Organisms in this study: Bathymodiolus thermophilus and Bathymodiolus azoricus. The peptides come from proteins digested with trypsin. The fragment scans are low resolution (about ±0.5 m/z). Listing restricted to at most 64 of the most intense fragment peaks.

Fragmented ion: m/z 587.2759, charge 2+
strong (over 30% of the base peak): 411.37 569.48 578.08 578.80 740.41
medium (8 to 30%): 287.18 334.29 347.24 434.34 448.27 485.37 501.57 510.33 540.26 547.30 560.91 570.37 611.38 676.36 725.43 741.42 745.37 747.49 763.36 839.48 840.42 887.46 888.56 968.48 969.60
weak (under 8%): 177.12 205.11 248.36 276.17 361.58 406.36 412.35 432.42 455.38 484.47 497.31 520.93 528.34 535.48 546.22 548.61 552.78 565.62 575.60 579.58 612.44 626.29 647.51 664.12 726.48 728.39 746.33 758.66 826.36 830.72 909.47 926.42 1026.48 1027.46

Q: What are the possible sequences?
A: DGNFETVYTK (prob. 99%)

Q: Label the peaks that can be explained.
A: 287.18 (b3), 411.37 (y3), 412.35 (y3 13C), 434.34 (b4), 501.57 (y8^2), 510.33 (y4), 546.22 (b5-NH3), 578.08 (precursor-H2O^2), 611.38 (y5), 612.44 (y5 13C), 740.41 (y6), 741.42 (y6 13C), 745.37 (b7-H2O), 763.36 (b7), 887.46 (y7), 888.56 (y7 13C), 909.47 (b8-NH3), 926.42 (b8), 1027.46 (b9)